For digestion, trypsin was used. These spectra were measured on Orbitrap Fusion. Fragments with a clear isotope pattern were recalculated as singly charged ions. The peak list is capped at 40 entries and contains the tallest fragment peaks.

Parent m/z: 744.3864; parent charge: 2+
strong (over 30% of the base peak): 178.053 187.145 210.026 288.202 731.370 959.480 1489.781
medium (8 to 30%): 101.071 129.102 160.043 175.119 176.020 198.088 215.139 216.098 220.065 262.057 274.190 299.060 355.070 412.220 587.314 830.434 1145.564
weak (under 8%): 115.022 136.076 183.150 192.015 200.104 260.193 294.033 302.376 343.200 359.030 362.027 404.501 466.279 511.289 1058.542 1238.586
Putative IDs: {"TLQSVEVGSPSDLR": "very strong"}
Elemental formula: C62H106N18O24
Calculated monoisotopic mass: 1486.7627 Da
Precursor mass error: -3.0 ppm
Cleavages seen: 9 of 13
Measured neutral mass: 1486.758 Da
Stretches of unproven order: T1-L2, G8-S9, P10-D12
Fragment ions:
| m/z | ion |
|---|---|
| 175.119 | y1+ |
| 288.202 | y2+ |
| 587.314 | y5+ |
| 731.370 | y7+ |
| 830.434 | y8+ |
| 959.480 | y9+ |
| 1058.542 | y10+ |
| 1145.564 | y11+ |
| 215.139 | b2+ |
| 343.200 | b3+ |
| 412.220 | b4-H2O+ |
| 511.289 | b5-H2O+ |
| 187.145 | a2+ |
| 101.071 | imm. Q |